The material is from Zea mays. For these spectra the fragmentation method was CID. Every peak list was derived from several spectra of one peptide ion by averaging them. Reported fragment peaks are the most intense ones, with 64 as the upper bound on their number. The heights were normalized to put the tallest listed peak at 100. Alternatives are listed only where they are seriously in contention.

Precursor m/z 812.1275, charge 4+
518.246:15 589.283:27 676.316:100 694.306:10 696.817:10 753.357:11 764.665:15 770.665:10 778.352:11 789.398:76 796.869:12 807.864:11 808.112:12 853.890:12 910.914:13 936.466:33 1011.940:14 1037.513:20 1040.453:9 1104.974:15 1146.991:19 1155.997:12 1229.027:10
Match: VFAHAHDYHINSISNNSDGETFISADDLR
Reliability: almost certain
Other possibilities: none in contention
Theoretical neutral mass: 3244.4810 Da
Stretches of unproven order: V1-D7, Y8-S12, S17-D18, D26-R29
Peak annotations:
518.246 15 y4
589.283 27 y5
676.316 100 y6
694.306 10 n/a
696.817 10 b12++
753.357 11 b13++
764.665 15 n/a
770.665 10 b21+++
778.352 11 b7
789.398 76 y7
796.869 12 b14++
807.864 11 p-NH3++++
808.112 12 p-NH3++++ M+1
853.890 12 b15++
910.914 13 b16++
936.466 33 y8
1011.940 14 b18++
1037.513 20 y9
1040.453 9 b19++
1104.974 15 b20++
1146.991 19 b21-NH3++
1155.997 12 n/a
1229.027 10 b22++